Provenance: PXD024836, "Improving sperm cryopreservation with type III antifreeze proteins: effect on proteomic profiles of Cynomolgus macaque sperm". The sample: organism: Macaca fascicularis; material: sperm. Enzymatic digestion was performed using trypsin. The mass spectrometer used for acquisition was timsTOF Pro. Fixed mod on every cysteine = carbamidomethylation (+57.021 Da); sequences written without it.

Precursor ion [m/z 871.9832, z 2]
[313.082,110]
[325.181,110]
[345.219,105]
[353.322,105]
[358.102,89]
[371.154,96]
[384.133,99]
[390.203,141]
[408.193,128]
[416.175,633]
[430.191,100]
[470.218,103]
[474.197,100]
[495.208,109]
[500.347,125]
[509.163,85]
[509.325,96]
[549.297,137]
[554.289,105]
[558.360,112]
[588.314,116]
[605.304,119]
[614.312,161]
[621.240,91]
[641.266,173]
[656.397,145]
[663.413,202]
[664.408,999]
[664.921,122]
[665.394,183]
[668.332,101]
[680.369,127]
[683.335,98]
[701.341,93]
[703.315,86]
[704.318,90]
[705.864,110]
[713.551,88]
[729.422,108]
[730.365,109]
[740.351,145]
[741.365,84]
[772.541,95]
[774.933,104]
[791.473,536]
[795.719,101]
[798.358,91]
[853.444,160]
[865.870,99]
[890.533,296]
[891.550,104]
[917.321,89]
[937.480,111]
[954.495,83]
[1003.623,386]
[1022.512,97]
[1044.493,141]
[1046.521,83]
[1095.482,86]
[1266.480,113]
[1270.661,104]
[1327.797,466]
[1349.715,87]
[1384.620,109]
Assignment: ASGAEPQVLVQYLVLR 90%
Elemental formula: C79H131N21O23; Theoretical neutral mass: 1741.9727 Da; Share of listed intensity explained: 42%; Backbone bonds with an ion: 6 of 15; Observed mass: 1741.952 Da; Cleavage: one end was not made by the enzyme
Fragment annotation:
[313.082,110] ?
[325.181,110] ?
[345.219,105] ?
[353.322,105] ?
[358.102,89] ?
[371.154,96] ?
[384.133,99] ?
[390.203,141] ?
[408.193,128] ?
[416.175,633] b5
[430.191,100] ?
[470.218,103] ?
[474.197,100] ?
[495.208,109] ?
[500.347,125] y4
[509.163,85] ?
[509.325,96] ?
[549.297,137] ?
[554.289,105] ?
[558.360,112] ?
[588.314,116] ?
[605.304,119] ?
[614.312,161] ?
[621.240,91] ?
[641.266,173] ?
[656.397,145] ?
[663.413,202] y5
[664.408,999] y11²⁺
[664.921,122] ?
[665.394,183] int PQVLVQ
[668.332,101] ?
[680.369,127] ?
[683.335,98] ?
[701.341,93] ?
[703.315,86] ?
[704.318,90] ?
[705.864,110] ?
[713.551,88] ?
[729.422,108] ?
[730.365,109] ?
[740.351,145] b8
[741.365,84] ?
[772.541,95] ?
[774.933,104] ?
[791.473,536] y6
[795.719,101] ?
[798.358,91] ?
[853.444,160] b9
[865.870,99] ?
[890.533,296] y7
[891.550,104] ?
[917.321,89] ?
[937.480,111] ?
[954.495,83] ?
[1003.623,386] y8
[1022.512,97] ?
[1044.493,141] ?
[1046.521,83] ?
[1095.482,86] ?
[1266.480,113] ?
[1270.661,104] ?
[1327.797,466] y11
[1349.715,87] ?
[1384.620,109] ?